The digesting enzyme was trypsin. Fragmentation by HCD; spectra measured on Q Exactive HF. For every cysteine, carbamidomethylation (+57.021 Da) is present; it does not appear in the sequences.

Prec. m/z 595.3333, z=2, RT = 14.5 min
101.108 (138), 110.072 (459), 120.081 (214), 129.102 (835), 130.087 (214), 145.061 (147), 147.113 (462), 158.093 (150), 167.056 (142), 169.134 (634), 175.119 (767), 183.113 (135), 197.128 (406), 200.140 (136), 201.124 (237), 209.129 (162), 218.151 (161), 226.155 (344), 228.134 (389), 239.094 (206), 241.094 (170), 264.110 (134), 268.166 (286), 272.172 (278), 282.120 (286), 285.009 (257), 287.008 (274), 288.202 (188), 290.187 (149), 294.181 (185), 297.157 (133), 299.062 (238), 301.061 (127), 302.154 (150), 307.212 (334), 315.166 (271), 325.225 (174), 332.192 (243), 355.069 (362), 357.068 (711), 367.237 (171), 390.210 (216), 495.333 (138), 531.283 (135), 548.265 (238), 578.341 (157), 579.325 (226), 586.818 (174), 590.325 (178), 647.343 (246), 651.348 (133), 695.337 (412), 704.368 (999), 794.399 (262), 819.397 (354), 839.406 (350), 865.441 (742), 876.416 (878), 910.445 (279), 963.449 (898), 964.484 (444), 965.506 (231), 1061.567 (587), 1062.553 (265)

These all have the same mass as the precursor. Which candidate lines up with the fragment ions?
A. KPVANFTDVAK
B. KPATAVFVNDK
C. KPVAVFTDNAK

C, KPVAVFTDNAK. Number of matched b and y ions: 8 for A, 4 for B and 12 for C.

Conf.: secure
Ion assignments:
101.108 a1
120.081 imm F
129.102 y1-H2O
130.087 y1-NH3
147.113 y1
200.140 y2-H2O
201.124 y2-NH3
209.129 b2-NH3
218.151 y2
226.155 b2
268.166 int. PVA
307.212 b3-H2O
315.166 y3-NH3
325.225 b3
332.192 y3
367.237 int. PVAV
495.333 b5
531.283 y10 2+
548.265 y5
586.818 p-NH3 2+
695.337 y6
794.399 y7
865.441 y8
1061.567 y10